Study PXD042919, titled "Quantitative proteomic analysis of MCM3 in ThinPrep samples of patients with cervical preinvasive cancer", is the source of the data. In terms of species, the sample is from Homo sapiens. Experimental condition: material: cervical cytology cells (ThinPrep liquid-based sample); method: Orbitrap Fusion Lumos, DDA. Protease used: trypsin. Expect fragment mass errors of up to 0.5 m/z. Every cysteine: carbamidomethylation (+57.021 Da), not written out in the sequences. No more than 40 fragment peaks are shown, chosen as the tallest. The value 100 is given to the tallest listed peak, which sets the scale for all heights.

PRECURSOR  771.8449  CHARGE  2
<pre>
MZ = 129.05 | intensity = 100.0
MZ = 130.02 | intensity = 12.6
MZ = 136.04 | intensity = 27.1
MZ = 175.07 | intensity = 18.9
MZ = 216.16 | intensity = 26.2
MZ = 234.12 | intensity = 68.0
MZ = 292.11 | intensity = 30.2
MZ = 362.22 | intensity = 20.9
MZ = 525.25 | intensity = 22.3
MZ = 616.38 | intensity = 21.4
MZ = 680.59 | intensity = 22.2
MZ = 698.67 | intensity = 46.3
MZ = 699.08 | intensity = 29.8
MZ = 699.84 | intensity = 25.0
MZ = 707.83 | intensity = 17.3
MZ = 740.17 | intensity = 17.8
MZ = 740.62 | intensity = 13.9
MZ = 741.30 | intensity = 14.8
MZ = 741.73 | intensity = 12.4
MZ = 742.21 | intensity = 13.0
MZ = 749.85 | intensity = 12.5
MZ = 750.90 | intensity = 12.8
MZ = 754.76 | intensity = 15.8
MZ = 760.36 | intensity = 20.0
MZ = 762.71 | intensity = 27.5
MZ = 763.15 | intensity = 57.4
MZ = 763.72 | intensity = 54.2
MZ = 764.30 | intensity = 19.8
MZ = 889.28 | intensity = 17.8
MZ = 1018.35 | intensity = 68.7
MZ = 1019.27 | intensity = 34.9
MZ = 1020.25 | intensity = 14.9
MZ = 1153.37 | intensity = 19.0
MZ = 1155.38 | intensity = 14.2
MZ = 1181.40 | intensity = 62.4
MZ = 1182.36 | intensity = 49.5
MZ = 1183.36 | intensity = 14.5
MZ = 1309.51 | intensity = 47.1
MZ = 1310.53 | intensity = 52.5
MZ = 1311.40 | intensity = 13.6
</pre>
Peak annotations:
129.05: y1-H2O
1018.35: b8
234.12: y2
1181.40: b9
763.15: precursor-H2O(2+)
763.72: precursor-NH3(2+)
1182.36: b9 isotope
1309.51: b10
698.67: b11(2+)
1019.27: b8 isotope
136.04: imm Y
216.16: y2-H2O
525.25: y4
362.22: y3
760.36: b6
889.28: b7
1155.38: y9
Proposed sequence: ACRDQEEEYKSK (99%)
Calculated mass: 1541.6780 Da
Error: -1.8 ppm
Matched intensity: 62%
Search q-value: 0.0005
From protein: Keratin, type II cytoskeletal 78 (KRT78, Q8N1N4)
Protein's organism: Homo sapiens